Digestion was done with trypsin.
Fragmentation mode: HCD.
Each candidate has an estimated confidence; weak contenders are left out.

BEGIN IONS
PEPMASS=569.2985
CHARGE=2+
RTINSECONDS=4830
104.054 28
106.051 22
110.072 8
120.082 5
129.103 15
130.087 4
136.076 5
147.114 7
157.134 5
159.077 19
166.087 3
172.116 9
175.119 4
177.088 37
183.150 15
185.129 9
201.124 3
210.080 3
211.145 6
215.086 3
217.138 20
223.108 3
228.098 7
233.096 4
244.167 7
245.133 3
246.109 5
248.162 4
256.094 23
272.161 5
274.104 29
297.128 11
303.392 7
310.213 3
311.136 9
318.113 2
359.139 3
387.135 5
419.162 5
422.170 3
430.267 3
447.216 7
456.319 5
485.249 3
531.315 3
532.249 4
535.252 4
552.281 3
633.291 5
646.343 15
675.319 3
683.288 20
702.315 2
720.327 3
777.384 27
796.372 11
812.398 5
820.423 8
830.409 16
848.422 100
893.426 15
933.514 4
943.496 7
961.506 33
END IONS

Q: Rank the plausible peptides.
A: KSTLTDMAIAS
Reliability: firm
Other possibilities: none

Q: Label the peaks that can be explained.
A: b8 848.422, y2 177.088, b9 961.506, M immonium 104.054, b7 777.384, y1 106.051, y2-H2O 159.077, b8-H2O 830.409, b6 646.343, internal AI 185.129, a8 820.423, b9-H2O 943.496, internal AI-CO 157.134, y3-H2O 272.161, internal TDMA 419.162, a9 933.514, b5 531.315, b4 430.267, internal DMA 318.113

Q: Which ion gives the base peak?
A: m/z 848.422 is due to b8, that is, the first 8 residues (KSTLTDMA), charge 1+.

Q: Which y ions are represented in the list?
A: y1 and y2.